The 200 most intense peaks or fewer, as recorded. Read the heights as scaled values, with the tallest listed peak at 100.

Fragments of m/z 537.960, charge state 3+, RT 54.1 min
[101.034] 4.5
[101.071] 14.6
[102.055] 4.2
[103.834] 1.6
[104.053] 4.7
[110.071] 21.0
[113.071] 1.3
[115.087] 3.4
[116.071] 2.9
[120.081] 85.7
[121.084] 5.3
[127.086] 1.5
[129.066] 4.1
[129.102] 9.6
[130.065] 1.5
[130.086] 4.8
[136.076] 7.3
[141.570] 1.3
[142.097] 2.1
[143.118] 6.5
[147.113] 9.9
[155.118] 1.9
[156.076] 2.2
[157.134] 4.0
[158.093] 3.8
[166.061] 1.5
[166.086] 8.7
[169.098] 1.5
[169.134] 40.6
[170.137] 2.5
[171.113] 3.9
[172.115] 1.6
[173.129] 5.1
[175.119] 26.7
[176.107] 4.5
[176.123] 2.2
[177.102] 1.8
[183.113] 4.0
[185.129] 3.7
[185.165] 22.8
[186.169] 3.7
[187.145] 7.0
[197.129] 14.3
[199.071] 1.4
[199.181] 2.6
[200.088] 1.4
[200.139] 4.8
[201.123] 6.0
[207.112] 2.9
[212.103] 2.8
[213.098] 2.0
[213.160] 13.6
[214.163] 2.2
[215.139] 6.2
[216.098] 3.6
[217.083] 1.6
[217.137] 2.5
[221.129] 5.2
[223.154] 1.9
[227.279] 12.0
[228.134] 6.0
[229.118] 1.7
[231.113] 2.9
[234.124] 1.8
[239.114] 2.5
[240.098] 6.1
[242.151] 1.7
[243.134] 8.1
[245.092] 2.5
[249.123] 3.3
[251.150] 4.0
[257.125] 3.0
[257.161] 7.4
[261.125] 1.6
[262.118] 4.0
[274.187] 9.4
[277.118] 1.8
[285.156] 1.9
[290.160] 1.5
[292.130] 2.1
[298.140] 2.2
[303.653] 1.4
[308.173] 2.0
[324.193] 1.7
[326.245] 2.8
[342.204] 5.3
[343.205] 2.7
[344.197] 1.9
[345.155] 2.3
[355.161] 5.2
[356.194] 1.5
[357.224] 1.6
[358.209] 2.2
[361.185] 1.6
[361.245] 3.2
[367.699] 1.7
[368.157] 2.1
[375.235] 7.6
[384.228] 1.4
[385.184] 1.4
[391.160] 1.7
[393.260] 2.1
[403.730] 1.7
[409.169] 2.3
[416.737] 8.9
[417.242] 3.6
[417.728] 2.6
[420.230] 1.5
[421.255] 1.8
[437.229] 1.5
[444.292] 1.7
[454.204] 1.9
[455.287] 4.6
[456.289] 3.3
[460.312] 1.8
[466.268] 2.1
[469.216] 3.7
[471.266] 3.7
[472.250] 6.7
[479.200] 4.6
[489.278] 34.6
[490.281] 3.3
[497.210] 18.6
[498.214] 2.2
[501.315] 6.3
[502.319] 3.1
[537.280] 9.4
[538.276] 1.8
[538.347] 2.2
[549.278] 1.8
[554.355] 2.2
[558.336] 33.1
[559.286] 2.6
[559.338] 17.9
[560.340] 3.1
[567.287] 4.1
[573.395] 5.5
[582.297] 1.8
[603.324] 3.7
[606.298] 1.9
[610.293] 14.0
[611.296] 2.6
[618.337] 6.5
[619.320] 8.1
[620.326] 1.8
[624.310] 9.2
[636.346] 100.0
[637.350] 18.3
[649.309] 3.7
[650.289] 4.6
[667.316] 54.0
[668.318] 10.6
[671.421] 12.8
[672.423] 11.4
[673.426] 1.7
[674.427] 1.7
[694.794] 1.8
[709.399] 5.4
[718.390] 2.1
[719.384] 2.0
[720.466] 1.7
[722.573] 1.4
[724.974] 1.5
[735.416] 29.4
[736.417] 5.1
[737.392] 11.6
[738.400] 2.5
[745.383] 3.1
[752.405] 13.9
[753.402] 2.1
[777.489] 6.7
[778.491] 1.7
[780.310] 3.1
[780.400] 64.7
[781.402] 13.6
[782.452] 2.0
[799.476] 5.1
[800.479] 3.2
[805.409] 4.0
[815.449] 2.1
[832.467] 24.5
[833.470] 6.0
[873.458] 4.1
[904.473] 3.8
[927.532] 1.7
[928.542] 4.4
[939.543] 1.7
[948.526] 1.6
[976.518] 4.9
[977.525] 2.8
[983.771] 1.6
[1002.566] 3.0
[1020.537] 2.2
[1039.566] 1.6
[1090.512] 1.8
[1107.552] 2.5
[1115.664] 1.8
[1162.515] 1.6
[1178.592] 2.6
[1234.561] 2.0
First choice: (+43.01)-GGTTHLGLPVFNTVR [80%]
Measured neutral mass: 1610.858 Da
Fragment matches:
y5 636.346
F immonium 120.081
b8 780.400
b7 667.316
internal PV-CO 169.134
y4 489.278
y10++ 558.336
y6 735.416
y1 175.119
y7 832.467
H immonium 110.071
b5 497.210
y5 M+1 637.350
internal PV 197.129
b6 610.293
a8 752.405
b8 M+1 781.402
b7 M+1 668.318
y2 274.187
y7++ 416.737
b12++ 619.320
y3 375.235
y2-NH3 257.161
y4-NH3 472.250
internal LG-CO 143.118
y5-H2O 618.337
y7 M+1 833.470
internal TV 201.123
F immonium M+1 121.084
y6 M+1 736.417
internal TV-CO 173.129
b10 976.518
b5-H2O 479.200
b1 101.034
internal TV-H2O 183.113
internal HL 251.150
internal FN 262.118
internal LG 171.113
y1-NH3 158.093
b7-H2O 649.309
a5 469.216
y4-H2O 471.266
y7++ M+1 417.242
internal NT 216.098
y4 M+1 490.281
y9 1002.566
b10 M+1 977.525
internal PVFNT 559.286
b6 M+1 611.296
internal PV-CO M+1 170.137
internal TH 239.114
y3-NH3 358.209
b5 M+1 498.214
y1 M+1 176.123
y6-NH3 718.390
y7-NH3 815.449
a8 M+1 753.402
internal HLG 308.173
internal PVF 344.197
internal HL-CO 223.154
a6 582.297
y10 1115.664
internal FN-CO 234.124
internal HLGL 421.255
a10 948.526
internal VFN 361.185
y3-H2O 357.224

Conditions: Digestion enzyme: trypsin. Precursor fragmentation: HCD.